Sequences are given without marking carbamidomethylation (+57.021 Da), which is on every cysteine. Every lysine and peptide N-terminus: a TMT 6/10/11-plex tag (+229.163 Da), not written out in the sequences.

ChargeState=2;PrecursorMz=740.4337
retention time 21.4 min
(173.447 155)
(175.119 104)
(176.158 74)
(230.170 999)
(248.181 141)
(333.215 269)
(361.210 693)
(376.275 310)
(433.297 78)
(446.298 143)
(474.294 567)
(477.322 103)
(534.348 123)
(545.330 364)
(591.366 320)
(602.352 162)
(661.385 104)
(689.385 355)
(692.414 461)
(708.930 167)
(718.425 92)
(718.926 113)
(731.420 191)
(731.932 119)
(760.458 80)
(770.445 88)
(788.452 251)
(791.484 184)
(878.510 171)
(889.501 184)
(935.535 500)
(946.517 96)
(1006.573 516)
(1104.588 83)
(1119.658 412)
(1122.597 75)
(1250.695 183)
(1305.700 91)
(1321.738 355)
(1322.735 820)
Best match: MLAGSVTGGTK (very strong, 99%)
Modified residues: only the fixed ones | Theoretical neutral mass: 1478.8532 Da | Mass error: -0.3 ppm | Matched intensity: 73%
Interpreted peaks:
230.170 cleaved tag
361.210 b1
474.294 b2
1006.573 y9
935.535 y8
692.414 y5
1119.658 y10
545.330 b3
689.385 b5
591.366 y4
376.275 y1
333.215 a1
788.452 b6
791.484 y6
889.501 b7
878.510 y7
602.352 b4
446.298 a2
534.348 y3
661.385 a5
477.322 y2
946.517 b8
770.445 b6-H2O
1104.588 b10
760.458 a6

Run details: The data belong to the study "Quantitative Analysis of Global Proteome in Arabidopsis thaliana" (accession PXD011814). The origin of the sample is Arabidopsis thaliana. Protease: trypsin. The measurements used Q Exactive as the mass spectrometer and HCD for fragmentation.